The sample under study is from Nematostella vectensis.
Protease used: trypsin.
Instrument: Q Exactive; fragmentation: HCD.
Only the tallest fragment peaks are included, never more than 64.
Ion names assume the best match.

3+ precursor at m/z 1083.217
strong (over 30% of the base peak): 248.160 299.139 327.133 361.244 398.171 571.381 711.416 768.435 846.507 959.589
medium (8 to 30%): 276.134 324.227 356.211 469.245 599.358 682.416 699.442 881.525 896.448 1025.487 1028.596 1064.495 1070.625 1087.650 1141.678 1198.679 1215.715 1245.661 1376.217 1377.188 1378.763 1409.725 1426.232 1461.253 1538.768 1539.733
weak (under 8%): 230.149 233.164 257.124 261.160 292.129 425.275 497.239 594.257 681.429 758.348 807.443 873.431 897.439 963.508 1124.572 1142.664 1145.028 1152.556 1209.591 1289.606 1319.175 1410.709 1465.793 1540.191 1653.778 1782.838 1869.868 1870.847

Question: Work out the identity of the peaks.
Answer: 248.16 = y2, 361.24 = y3, 571.38 = y5, 699.44 = y6, 846.51 = y7, 959.59 = y8, 1087.65 = y9, 1215.72 = y10, 1378.76 = y11, 1465.79 = y12, 1245.66 = y21++, 1319.18 = y22++, 1376.22 = y23++, 1461.25 = y25++, 327.13 = b2, 398.17 = b3, 497.24 = b4, 758.35 = b6, 1124.57 = b9, 1409.73 = b12, 1538.77 = b13, 1653.78 = b14, 1782.84 = b15, 1869.87 = b16, 1145.03 = b19++, 230.15 = y2-H2O, 681.43 = y6-H2O, 682.42 = y6-NH3, 1070.63 = y9-NH3, 1198.68 = y10-NH3, 599.36 = y10-H2O++, 594.26 = b5-NH3, 299.14 = a2, 469.25 = a4, 233.16 = int. IF-CO, 257.12 = int. QQ, 261.16 = int. IF, 276.13 = int. FQ, 292.13 = int. YQ, 324.23 = int. PII, 425.28 = int. PIIT

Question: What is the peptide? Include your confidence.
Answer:
1) YYAVNFPLRDGIEDESYQQIFQPIITK (confident, 99%)